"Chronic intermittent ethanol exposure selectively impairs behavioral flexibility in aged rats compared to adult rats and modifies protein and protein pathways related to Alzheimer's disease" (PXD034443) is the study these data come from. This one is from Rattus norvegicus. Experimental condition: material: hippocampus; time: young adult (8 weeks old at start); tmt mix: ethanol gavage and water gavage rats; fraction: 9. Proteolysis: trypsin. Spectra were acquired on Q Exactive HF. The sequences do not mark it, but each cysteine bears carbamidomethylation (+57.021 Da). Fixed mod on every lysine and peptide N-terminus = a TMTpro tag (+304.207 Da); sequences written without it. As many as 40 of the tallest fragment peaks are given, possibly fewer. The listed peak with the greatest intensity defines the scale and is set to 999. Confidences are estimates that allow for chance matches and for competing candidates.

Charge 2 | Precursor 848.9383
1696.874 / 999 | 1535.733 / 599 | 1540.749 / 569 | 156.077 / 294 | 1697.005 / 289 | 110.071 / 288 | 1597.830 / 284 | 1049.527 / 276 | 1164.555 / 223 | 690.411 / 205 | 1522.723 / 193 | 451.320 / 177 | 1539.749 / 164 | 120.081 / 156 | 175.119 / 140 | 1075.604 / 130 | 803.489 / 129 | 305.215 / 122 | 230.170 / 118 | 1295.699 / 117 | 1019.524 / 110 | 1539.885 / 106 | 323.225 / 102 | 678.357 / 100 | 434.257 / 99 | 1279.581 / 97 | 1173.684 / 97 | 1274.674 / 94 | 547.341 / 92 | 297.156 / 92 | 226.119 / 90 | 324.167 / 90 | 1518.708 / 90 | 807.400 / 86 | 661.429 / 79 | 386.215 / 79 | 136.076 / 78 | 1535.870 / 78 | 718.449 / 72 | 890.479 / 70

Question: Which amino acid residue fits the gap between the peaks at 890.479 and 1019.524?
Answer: Peak-to-peak difference 129.045; matches glutamate (E), residue mass 129.043.

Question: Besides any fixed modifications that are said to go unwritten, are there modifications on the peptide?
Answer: None.

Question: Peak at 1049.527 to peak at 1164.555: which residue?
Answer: gap=115.028; residue=aspartate (D); residue mass=115.027

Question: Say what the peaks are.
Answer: y1 175.119, y5 678.357, y6 807.400, y8 1049.527, y9 1164.555, y10 1279.581, b5 890.479, b6 1019.524, p 1696.874, F immonium 120.081, intact tag 305.215

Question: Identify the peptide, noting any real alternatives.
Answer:
#1 LDDIEEFENIR, 99%

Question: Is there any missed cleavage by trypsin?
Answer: None.

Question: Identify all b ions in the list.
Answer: b5 and b6.

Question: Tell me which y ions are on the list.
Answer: y1, y5, y6, y8, y9 and y10.

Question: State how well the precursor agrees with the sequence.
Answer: Theoretical m/z 848.9393; mass error -1.2 ppm.